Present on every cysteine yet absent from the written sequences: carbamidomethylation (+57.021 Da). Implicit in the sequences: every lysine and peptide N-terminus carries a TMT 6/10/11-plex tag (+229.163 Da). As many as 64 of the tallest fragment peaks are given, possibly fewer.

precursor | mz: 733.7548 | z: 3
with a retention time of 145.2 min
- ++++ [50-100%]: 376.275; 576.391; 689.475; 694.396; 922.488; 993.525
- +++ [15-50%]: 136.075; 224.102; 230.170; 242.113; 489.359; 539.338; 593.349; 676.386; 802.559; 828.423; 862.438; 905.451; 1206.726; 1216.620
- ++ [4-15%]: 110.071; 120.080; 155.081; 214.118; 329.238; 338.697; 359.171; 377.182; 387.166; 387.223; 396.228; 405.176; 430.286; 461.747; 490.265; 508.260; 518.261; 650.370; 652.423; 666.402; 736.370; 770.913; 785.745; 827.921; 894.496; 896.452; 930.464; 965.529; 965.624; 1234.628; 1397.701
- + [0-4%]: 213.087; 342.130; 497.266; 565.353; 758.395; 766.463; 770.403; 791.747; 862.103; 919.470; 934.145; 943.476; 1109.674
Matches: {"VTYTPMAPGSYLISIK": 0.99}
Modified residues: only the fixed ones; Formula: C97[13C]8H169N19[15N]2O27S; Monoisotopic mass: 2198.2427 Da; Precursor error: -0.0 ppm; Intensity explained: 75%; Protein match: Calponin-homology (CH) domain-containing protein (FLNA, A0ABI7VSR4); Location: 2485-2500; Order taken from the database: P5-M6, G9-S10
Peak annotations: y1 (376.275) | y2 (489.359) | y3 (576.391) | y4 (689.475) | y5 (802.559) | y6 (965.624) | y8 (1109.674) | y9 (1206.726) | b1 (329.238) | b2 (430.286) | b3 (593.349) | b4 (694.396) | b6 (922.488) | b7 (993.525) | b10 (1234.628) | b11 (1397.701) | b4-H2O (676.386) | b10-H2O (1216.620) | a3 (565.353) | a4 (666.402) | a6 (894.496) | a7 (965.529) | internal PG (155.081) | internal PGS-H2O (224.102) | internal PGS (242.113) | internal PGSY (405.176) | internal PGSYL (518.261) | Imm-Y (136.075) | whole tag (230.170)

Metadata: Taxonomy: Felis catus. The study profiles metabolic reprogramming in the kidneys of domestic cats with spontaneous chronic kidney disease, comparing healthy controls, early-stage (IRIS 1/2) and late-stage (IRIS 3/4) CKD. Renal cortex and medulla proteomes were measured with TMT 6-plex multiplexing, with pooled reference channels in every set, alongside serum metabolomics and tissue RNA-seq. The sample: material: kidney medulla. Protease used: trypsin. Recorded on Orbitrap Fusion Lumos.